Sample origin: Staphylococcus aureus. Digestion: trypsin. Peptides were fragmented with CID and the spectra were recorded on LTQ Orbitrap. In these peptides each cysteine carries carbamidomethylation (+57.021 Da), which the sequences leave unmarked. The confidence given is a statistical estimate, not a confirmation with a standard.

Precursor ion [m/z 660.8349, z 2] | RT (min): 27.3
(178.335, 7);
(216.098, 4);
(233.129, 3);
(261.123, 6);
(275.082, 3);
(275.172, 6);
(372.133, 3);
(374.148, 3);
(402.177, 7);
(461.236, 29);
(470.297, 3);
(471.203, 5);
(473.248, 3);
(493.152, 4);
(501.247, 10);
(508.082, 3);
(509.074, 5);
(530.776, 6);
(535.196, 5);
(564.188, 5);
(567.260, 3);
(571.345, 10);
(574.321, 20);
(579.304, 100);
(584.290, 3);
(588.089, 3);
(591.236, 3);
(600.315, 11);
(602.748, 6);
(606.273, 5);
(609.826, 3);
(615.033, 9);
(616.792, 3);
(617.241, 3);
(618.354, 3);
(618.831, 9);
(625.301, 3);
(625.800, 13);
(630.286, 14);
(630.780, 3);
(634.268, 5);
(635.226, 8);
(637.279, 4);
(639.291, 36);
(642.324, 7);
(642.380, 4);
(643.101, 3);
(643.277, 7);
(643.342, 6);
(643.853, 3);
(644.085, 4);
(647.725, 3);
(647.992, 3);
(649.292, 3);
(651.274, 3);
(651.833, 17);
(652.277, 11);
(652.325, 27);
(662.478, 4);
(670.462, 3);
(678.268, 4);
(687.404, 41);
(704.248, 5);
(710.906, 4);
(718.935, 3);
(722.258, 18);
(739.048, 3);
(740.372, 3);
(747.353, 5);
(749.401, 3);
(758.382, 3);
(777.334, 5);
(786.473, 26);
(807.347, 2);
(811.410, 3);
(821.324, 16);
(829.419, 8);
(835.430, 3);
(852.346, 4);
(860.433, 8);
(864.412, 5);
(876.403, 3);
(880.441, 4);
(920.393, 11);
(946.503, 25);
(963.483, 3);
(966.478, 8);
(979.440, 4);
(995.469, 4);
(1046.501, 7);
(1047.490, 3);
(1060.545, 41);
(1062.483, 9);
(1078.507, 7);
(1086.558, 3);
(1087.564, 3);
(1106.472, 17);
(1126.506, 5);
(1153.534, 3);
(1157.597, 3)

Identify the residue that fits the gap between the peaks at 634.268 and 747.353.
The step is 113.085; leucine or isoleucine (L/I) has residue mass 113.084 and matches it.

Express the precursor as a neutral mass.
The expression (m/z − 1.00728) × 2 evaluates to 1319.655 Da.

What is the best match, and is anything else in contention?
1) YPNCVLLGEGAK: very strong

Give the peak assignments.
a2 at 233.129, b2 at 261.123, internal NC at 275.082, y3 at 275.172, internal PNC at 372.133, internal NCV at 374.148, y5 at 461.236, internal PNCV at 471.203, y10^2+ at 530.776, b4 at 535.196, y6 at 574.321, y11^2+ at 579.304, internal PNCVL at 584.290, a5 at 606.273, b5-NH3 at 617.241, b5 at 634.268, prec-H2O^2+ at 651.833, prec-NH3^2+ at 652.325, y7 at 687.404, b6 at 747.353, y8 at 786.473, b7 at 860.433, y9 at 946.503, b9 at 1046.501, y10 at 1060.545, y11 at 1157.597

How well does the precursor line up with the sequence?
The calculated m/z equals 660.8345; accordingly, the error equals +0.7 ppm.

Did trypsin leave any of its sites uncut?
None.

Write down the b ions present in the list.
b2, b4, b5, b6, b7 and b9.